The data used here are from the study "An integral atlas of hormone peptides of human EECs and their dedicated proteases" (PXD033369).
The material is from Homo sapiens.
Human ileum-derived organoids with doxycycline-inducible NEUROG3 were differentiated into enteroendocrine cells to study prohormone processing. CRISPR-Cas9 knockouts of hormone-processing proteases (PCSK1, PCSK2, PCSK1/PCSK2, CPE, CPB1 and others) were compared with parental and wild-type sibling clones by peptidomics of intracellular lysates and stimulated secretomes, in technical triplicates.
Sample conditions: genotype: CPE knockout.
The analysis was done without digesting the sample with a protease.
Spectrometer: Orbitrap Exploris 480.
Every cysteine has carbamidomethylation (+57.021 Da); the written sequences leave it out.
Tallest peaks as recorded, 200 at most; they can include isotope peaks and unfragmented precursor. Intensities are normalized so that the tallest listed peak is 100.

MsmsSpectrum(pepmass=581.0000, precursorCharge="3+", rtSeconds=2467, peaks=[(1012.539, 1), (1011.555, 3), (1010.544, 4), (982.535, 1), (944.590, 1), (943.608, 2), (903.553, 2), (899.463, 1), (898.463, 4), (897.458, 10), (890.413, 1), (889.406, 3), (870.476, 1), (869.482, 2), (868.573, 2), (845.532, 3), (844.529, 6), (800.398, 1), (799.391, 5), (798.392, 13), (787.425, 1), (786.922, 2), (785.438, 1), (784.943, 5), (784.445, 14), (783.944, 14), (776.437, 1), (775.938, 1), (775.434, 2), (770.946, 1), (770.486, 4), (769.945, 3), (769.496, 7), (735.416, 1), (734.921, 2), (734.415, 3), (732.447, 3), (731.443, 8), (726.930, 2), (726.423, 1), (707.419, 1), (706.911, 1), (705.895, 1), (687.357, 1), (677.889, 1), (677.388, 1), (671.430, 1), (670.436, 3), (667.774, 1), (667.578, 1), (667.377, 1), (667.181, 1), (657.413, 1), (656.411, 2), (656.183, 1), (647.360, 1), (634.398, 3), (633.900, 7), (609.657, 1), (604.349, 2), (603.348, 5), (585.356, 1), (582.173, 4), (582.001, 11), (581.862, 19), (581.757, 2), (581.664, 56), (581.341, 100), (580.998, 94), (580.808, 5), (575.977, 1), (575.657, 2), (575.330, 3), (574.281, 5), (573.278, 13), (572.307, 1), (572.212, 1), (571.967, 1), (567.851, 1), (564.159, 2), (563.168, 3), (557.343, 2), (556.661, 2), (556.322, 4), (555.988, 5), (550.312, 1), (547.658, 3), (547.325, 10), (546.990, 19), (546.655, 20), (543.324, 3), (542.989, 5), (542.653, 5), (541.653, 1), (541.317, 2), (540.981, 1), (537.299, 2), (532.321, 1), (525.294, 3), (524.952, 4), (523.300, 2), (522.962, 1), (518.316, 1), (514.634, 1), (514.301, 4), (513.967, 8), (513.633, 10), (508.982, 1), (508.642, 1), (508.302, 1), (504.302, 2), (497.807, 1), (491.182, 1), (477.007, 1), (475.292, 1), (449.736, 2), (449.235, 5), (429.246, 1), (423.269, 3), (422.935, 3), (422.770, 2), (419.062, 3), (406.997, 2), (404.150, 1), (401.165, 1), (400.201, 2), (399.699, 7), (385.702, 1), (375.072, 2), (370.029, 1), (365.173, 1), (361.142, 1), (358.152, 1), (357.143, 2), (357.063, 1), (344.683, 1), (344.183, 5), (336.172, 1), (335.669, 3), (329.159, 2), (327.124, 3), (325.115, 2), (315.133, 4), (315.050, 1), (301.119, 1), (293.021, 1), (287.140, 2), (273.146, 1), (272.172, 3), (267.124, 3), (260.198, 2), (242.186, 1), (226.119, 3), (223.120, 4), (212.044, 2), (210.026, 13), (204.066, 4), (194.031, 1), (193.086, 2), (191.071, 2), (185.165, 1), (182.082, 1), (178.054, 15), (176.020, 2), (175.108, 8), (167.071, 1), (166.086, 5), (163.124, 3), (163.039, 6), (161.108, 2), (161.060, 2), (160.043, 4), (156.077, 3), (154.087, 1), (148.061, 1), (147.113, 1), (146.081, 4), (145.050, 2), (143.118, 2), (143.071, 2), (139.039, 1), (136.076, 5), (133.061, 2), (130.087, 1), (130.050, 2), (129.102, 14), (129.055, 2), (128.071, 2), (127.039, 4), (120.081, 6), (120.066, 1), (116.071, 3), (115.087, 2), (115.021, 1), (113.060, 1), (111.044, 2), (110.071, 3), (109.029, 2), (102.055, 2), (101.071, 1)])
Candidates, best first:
  DGRPFPQVIKSKGGVVG	99%
Elemental formula: C78H129N23O22 | Monoisotopic mass: 1739.9683 Da | Share of listed intensity explained: 34% | Source protein: Fructose-bisphosphate aldolase A (ALDOA, P04075) | Protein positions: 90-106 | Protein's organism: Homo sapiens | Measured neutral mass: 1739.978 Da
Fragment annotation:
prec³⁺	580.998
b15²⁺ iso1	784.445
b15²⁺	783.944
b5	573.278
b7	798.392
b8	897.458
y8	731.443
y2	175.108
b7²⁺	399.699
imm F	120.081
y9	844.529
y7	603.348
y16³⁺	542.653
b15²⁺ iso2	784.943
b7 iso1	799.391
b8²⁺	449.235
y16³⁺ iso1	542.989
b5 iso1	574.281
b8 iso1	898.463
b9	1010.544
b14²⁺	734.415
y8 iso1	732.447
b9 iso1	1011.555
b6²⁺	335.669
prec-NH3³⁺	575.330
y16³⁺ iso2	543.324
y9 iso1	845.532
b3-H2O²⁺	156.077
b7²⁺ iso1	400.201
b3	329.159
b14²⁺ iso1	734.921
y9²⁺	422.770
y7 iso1	604.349
b8²⁺ iso1	449.736
y10	943.608
b5²⁺	287.140
b15-NH3²⁺	775.434
b12²⁺	677.388
b12²⁺ iso1	677.889
b7 iso2	800.398
b15²⁺ iso3	785.438
y14²⁺ iso1	707.419
y14²⁺	706.911
b13²⁺	705.895
b8 iso2	899.463
b6²⁺ iso1	336.172
b15-NH3²⁺ iso1	775.938
imm Q	101.071
b15-NH3²⁺ iso2	776.437
b14²⁺ iso2	735.416